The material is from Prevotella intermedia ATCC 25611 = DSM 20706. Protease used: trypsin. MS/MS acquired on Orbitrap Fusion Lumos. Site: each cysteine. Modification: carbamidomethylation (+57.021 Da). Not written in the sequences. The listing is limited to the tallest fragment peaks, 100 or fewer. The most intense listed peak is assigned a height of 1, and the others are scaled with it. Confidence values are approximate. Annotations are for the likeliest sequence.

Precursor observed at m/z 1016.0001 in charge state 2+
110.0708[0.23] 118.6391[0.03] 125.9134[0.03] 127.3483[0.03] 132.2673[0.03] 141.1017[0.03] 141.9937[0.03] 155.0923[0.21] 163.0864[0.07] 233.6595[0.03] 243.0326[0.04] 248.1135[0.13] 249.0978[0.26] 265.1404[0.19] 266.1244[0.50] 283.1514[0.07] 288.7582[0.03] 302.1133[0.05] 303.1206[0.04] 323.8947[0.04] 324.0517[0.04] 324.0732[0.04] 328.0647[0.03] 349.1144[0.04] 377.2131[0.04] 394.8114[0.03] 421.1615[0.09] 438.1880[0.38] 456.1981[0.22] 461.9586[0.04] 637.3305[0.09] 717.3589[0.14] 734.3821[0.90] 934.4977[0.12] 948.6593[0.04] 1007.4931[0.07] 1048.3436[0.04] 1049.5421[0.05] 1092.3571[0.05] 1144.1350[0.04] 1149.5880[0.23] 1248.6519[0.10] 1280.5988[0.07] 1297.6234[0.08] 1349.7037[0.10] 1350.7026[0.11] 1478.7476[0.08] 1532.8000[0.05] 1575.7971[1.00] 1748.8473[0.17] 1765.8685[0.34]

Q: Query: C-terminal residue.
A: Arginine (R)

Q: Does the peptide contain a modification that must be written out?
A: Yes, record oxidation to kynurenine on W3.

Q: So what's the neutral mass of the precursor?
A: A neutral mass of 2029.986 Da follows from (m/z − 1.00728) × 2.

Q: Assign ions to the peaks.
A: y3 +TTR = 377.2131, y5 +PY = 637.3305, y6 +P = 734.3821, y8 +SI = 934.4977, y10 +TN = 1149.5880, y11 +V = 1248.6519, y12 +T = 1349.7037, y13 +E = 1478.7476, y14 +P = 1575.7971, y15 +W[Trp->Kynurenin] = 1765.8685, b2 +HQ = 266.1244, b3 +W[Trp->Kynurenin] = 456.1981, b11 = 1297.6234, y6-NH3 = 717.3589, y15-NH3 = 1748.8473, b2-H2O = 248.1135, b2-NH3 = 249.0978, b3-H2O = 438.1880, b11-NH3 = 1280.5988, p-NH3^2 = 1007.4931, imm(H) = 110.0708, y12 13C = 1350.7026

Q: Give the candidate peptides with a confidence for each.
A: HQW[Trp->Kynurenin]PETVTNSIPPYTTR
How sure: very likely
Could also be: none found

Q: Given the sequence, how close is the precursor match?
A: Since the calculated m/z is 1016.0002, the error works out to -0.1 ppm.

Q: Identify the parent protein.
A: Trypsin (D2S45_05970, A0A3R7WHD5), residues 186 to 202 (shared; other genes: 8).

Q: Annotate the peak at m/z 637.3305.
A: Ion: y5. m/z: 637.3305. Corresponds to the last 5 residues (PYTTR), charge 1+.

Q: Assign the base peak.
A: The peak at m/z 1575.7971 is y14: the last 14 residues (PETVTNSIPPYTTR), charge 1+.